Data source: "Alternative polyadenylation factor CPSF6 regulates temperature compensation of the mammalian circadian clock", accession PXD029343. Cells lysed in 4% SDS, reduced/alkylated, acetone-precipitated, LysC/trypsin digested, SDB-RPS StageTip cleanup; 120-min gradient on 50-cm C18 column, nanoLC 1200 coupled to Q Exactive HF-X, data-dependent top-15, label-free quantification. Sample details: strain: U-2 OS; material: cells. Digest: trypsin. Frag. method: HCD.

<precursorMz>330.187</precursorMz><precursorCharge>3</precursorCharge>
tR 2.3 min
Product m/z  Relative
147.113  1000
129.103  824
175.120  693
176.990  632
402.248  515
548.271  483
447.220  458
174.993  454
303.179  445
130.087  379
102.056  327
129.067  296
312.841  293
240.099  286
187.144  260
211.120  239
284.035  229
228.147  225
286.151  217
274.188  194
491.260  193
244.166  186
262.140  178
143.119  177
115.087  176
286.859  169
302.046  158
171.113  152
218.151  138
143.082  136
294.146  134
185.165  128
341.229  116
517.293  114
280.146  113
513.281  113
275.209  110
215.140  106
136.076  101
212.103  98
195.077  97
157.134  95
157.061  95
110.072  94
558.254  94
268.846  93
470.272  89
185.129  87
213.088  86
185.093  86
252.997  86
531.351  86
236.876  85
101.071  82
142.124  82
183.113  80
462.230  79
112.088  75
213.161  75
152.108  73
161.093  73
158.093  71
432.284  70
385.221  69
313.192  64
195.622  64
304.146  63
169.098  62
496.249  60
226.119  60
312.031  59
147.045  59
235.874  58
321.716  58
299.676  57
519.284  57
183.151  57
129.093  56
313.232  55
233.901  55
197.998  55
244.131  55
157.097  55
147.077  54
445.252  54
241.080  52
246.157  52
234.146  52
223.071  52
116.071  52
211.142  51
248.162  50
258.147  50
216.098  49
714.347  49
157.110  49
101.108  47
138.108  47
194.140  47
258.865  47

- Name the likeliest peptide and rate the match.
  ARIEEDKK
P(correct): 99%

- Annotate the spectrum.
  101.108 K immonium, 102.056 E immonium, 112.088 R-17 immonium, 129.103 y1-18, 130.087 y1-17, 138.108 y2^2, 147.113 y1, 195.622 y3^2, 211.120 b2-17, 228.147 b2, 275.209 y2, 313.232 a3, 341.229 b3, 470.272 b4, 519.284 y4, 714.347 b6

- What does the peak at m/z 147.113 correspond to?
  Ion y1 is the peak at m/z 147.113: the last residue (K), charge 1+.